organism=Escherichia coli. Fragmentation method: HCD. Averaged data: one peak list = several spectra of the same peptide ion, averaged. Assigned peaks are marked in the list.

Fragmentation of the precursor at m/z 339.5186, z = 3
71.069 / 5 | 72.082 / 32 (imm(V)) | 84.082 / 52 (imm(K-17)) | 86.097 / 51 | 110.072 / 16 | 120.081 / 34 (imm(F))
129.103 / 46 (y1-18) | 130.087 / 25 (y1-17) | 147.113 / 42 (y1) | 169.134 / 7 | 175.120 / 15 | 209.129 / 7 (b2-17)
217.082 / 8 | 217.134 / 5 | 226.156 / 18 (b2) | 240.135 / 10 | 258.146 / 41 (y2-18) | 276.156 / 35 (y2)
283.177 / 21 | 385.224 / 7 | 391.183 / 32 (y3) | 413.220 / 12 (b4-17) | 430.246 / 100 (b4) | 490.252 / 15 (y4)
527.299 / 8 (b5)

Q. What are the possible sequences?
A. KPFGPVDEK, probability 99%

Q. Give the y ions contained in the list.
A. y1, y2, y3 and y4.